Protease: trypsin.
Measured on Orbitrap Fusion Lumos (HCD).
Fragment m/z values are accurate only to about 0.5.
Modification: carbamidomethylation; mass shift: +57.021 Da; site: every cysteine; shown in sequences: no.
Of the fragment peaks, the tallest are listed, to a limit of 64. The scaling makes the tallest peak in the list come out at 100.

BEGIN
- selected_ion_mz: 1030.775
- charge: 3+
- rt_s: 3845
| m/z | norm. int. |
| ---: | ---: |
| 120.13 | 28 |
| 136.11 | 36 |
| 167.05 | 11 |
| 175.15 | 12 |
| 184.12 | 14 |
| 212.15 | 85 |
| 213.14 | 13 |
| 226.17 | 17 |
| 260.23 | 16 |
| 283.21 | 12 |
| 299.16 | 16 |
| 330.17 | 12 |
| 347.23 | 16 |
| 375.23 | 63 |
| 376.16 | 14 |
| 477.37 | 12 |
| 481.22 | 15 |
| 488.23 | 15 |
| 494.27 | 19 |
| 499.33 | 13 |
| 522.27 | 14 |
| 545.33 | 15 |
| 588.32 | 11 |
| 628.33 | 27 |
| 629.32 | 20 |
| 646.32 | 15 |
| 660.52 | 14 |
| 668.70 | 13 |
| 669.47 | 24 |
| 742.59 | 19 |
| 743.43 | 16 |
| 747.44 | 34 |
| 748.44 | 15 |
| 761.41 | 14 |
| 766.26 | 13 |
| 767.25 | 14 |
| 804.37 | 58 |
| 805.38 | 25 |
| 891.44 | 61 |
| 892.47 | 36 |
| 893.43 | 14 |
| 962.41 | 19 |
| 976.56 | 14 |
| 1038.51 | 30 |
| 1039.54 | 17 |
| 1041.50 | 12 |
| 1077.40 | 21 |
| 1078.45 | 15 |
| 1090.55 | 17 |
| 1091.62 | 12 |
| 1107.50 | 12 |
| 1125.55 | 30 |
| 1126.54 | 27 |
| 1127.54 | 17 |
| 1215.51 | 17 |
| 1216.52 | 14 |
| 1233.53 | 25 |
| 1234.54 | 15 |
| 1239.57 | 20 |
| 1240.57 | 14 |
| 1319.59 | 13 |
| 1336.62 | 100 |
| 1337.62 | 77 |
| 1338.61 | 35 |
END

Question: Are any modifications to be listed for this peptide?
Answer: No modifications to list.

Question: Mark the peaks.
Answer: Imm-F 120.13; Imm-Y 136.11; y2 260.23; y3 375.23; y3 isotope 376.16; b5-H2O 481.22; b5 499.33; b6-H2O 628.33; b6 646.32; y13^2 742.59; y6 747.44; y6 isotope 748.44; b7 761.41; y7 804.37; y7 isotope 805.38; y8 891.44; y8 isotope 892.47; b9 976.56; y9 1038.51; y9 isotope 1039.54; y10-H2O 1107.50; y10 1125.55; y10 isotope 1126.54; b12-H2O 1215.51; b12 1233.53; b12 isotope 1234.54; y11 1239.57; y11 isotope 1240.57; y12-NH3 1319.59; y12 1336.62; y12 isotope 1337.62

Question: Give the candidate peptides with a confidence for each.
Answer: DGPQTFDSQEGAPNYFPNSFSGPCDDLK (prob. 0.99)

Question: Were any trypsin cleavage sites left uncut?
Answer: None present.